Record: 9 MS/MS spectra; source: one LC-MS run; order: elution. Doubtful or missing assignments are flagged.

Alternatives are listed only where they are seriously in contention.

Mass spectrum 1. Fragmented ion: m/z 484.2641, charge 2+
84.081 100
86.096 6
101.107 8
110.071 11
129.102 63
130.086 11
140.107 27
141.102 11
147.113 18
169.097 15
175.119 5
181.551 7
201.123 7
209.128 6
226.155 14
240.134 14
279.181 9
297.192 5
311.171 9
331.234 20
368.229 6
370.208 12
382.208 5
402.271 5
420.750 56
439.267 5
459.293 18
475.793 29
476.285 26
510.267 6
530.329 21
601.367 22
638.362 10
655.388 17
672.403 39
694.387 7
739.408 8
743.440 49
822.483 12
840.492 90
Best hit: VEPSHK[+56.0262]SK
Probability: 30%
Fragment matches:
ion	m/z
y1+	147.113
y6+	739.408
y6++	370.208
y1-H2O+	129.102
y1-NH3+	130.086
a2+	201.123
imm K-NH3	84.081
imm K	101.107
imm H	110.071

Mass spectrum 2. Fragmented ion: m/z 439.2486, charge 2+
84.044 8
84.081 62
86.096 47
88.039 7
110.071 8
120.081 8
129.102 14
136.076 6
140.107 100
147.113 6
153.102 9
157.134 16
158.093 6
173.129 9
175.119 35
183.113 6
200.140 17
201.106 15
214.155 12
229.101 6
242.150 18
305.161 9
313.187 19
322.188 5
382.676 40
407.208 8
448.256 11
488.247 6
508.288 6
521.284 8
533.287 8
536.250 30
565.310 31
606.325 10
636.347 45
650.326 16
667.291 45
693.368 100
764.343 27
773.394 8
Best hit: K[+56.0262]GAGSVFR
Probability: 80%
Not ruled out: [+56.0262]-KGAGSVFR - 10%
The doubt is over which residue is modified.
Fragment matches (first sequence):
ion	m/z
y1+	175.119
y2+	322.188
y4+	508.288
y5+	565.310
y6+	636.347
y7+	693.368
b2+	242.150
b3+	313.187
y1-NH3+	158.093
y2-NH3+	305.161
a1+	157.134
a2+	214.155
imm F	120.081

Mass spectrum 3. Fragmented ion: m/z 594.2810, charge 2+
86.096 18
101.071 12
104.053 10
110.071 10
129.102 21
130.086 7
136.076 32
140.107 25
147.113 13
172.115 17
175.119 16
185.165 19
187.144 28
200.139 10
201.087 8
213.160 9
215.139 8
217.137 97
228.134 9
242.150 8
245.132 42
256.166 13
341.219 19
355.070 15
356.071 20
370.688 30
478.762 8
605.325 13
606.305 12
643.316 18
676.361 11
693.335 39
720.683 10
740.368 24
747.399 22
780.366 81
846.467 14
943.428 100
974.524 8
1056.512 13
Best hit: MLYSSC[+57.0215]K[+56.0262]SR
Probability: 90%
Fragment matches:
ion	m/z
y1+	175.119
y4+	606.305
y5+	693.335
y6+	780.366
y7+	943.428
y8+	1056.512
b2+	245.132
a2+	217.137
imm L/I	86.096
imm M	104.053
imm Y	136.076

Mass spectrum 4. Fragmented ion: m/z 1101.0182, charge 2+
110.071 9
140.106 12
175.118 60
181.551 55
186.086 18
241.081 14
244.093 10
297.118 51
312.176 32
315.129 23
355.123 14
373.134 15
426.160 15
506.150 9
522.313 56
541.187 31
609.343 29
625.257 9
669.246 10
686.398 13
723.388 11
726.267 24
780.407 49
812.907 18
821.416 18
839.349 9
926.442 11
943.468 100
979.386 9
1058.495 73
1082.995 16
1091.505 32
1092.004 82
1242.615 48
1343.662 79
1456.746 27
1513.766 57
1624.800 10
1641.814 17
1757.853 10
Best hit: EGQEDQGLTK[+56.0262]DYGNSPLHR with an M+1 precursor
Probability: 90%
Fragment matches:
ion	m/z
y1+	175.118
y2+	312.176
y4+	522.313
y5+	609.343
y6+	723.388
y7+	780.407
y8+	943.468
y9+	1058.495
y10+	1242.615
y11+	1343.662
y12+	1456.746
y13+	1513.766
y14+	1641.814
y14++	821.416
b3+	315.129
y8-NH3+	926.442
y14-NH3+	1624.800
y14-NH3++	812.907
b3-H2O+	297.118
b4-H2O+	426.160
b5-H2O+	541.187
b6-H2O+	669.246
b7-H2O+	726.267
b8-H2O+	839.349
parent-H2O++	1091.505
parent-NH3++	1092.004
int GQ	186.086
int DQ	244.093
int QED-H2O	355.123
int QED	373.134
imm H	110.071

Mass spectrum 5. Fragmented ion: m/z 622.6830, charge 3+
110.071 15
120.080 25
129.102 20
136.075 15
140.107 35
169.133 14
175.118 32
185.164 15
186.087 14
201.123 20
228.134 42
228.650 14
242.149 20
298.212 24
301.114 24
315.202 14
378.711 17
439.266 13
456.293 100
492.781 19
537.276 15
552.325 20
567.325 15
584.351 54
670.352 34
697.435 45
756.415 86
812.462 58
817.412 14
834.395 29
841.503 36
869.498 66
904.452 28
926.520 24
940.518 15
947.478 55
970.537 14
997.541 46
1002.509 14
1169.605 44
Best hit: RPK[+56.0262]NFGIGQDIQPK[+56.0262]R
Probability: 90%
Fragment matches:
ion	m/z
y1+	175.118
y3+	456.293
y3++	228.650
y4+	584.351
y5+	697.435
y6+	812.462
y7+	940.518
y8+	997.541
b4+	552.325
b6+	756.415
b6++	378.711
b7+	869.498
b8+	926.520
b10+	1169.605
y3-NH3+	439.266
y4-NH3+	567.325
a7+	841.503
int GQ	186.087
int GIG	228.134
int IQ	242.149
int GQD	301.114
imm F	120.080

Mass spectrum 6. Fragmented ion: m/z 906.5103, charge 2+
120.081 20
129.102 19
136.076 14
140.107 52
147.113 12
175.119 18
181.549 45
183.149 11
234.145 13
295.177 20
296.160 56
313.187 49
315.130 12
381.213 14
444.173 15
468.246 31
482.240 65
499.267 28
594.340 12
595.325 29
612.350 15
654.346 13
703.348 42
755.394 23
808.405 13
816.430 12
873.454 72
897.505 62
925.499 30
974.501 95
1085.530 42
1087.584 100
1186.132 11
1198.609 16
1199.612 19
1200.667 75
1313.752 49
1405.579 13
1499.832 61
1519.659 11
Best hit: QK[+56.0262]WLLLTGISAQQNR
Probability: 90%
Fragment matches:
ion	m/z
y1+	175.119
y6+	703.348
y7+	816.430
y8+	873.454
y9+	974.501
y10+	1087.584
y11+	1200.667
y12+	1313.752
y13+	1499.832
b2+	313.187
b3+	499.267
b4+	612.350
b2-H2O+	295.177
b2-NH3+	296.160
b3-NH3+	482.240
b4-H2O+	594.340
b4-NH3+	595.325
parent-H2O++	897.505

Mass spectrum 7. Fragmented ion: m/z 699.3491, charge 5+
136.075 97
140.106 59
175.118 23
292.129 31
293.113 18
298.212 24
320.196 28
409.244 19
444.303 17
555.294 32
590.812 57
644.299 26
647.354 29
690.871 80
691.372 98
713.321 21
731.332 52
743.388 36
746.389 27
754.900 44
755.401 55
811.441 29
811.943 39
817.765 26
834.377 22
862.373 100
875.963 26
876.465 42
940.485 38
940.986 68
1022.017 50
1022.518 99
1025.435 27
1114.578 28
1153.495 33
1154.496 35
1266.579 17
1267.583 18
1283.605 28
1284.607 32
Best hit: unidentified

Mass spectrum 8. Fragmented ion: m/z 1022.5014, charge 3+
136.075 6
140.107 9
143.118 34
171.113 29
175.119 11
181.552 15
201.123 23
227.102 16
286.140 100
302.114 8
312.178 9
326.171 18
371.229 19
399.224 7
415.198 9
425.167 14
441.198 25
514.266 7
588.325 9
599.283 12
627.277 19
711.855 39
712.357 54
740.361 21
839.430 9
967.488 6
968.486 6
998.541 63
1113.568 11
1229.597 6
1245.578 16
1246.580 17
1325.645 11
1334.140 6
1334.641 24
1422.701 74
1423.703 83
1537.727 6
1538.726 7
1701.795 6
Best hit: GLDIPEVDWIVQYDPPDDPK[+56.0262]EYIHR
Probability: 85%
Fragment matches:
ion	m/z
y1+	175.119
y2+	312.178
y4+	588.325
y7+	998.541
y8+	1113.568
y10+	1325.645
y11+	1422.701
y11++	711.855
y12+	1537.727
y21++	1334.140
b2+	171.113
b3+	286.140
b4+	399.224
a2+	143.118
a4+	371.229
int PE	227.102
int DW	302.114
int DIP	326.171
int DWI	415.198
int DPPD	425.167
int PEVD	441.198
int VDWI	514.266
int PEVDW	627.277
int PEVDWI	740.361
imm Y	136.075
y11++ isotope	712.357
y11+ isotope	1423.703
y12+ isotope	1538.726

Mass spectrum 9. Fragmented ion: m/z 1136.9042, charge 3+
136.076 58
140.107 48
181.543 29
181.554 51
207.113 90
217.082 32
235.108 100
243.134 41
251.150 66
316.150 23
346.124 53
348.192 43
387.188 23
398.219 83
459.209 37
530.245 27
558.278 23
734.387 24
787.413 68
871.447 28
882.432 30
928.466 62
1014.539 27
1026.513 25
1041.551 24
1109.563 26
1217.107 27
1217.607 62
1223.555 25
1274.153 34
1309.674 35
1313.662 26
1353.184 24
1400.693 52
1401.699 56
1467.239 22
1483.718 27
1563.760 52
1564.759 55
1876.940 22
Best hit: AYLESEVAISEELVQK[+56.0262]YSNSALGHVNC[+57.0215]TIK
Probability: 40%
Fragment matches:
ion	m/z
y6+	734.387
y7+	871.447
y8+	928.466
y9+	1041.551
y12+	1313.662
y13+	1400.693
y14+	1563.760
y21++	1217.107
b2+	235.108
b3+	348.192
a2+	207.113
int SEV	316.150
int ESE	346.124
int SEVA	387.188
int LESE	459.209
imm Y	136.076
y21++ isotope	1217.607
y13+ isotope	1401.699
y14+ isotope	1564.759

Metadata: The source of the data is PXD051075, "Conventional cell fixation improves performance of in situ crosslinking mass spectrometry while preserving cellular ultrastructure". The study covers Escherichia coli and Homo sapiens. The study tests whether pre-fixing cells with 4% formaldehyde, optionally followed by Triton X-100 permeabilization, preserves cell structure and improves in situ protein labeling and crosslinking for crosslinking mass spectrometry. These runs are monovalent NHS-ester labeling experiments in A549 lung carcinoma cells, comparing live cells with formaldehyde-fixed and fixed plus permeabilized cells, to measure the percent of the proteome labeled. Conditions of this sample: strain: A549; material: cells; treatment: 4% formaldehyde fixation; dose: 1 mM labeling reagent; time: 30 min labeling; medium: Ham's F-12K with 10% FBS. Proteins were cut into peptides with trypsin. Data were collected with HCD fragmentation on Orbitrap Eclipse.